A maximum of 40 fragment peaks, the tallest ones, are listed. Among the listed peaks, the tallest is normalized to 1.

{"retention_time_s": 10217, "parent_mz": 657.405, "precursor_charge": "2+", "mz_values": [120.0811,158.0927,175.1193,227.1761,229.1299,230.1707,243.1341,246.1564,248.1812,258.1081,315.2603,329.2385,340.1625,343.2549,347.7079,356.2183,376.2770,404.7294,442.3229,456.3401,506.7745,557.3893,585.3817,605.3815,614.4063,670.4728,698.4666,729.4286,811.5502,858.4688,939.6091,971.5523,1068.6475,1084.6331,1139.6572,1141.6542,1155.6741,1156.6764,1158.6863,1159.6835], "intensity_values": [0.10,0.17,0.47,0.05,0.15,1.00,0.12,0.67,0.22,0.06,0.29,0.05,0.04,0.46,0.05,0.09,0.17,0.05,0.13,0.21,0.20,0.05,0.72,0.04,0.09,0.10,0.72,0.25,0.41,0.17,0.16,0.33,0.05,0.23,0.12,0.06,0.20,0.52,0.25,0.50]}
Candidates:
* (+229.16)-LLELLQEAR | 0.99
Elemental formula: C56[13C]4H105N14[15N]O17
Calculated monoisotopic mass: 1312.7917 Da
Matched intensity: 69%
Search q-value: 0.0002
Protein: Prominin-2 (PROM2, Q8N271)
Residues the ladder does not order: none
Labelled peaks:
230.1707	cleaved tag
698.4666	b4+
585.3817	b3+
246.1564	y2+
175.1193	y1+
343.2549	b1+
811.5502	b5+
971.5523	y8+
315.2603	a1+
729.4286	y6+
456.3401	b2+
858.4688	y7+
158.0927	y1-NH3+
939.6091	b6+
229.1299	y2-NH3+
243.1341	int(LE)
670.4728	a4+
356.2183	int(LEL)
258.1081	int(QE)
1068.6475	b7+
227.1761	int(LL)
557.3893	a3+

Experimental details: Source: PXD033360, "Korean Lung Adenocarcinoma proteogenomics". The sample comes from Homo sapiens. Conditions of this sample: material: lung tissue; clinical group: never-smoker lung adenocarcinoma without EGFR or ALK alteration; extract: tryptic peptides, high-pH reversed-phase fraction, global proteome; fraction: 16. The peptides come from proteins digested with trypsin. Acquisition: HCD on Q Exactive.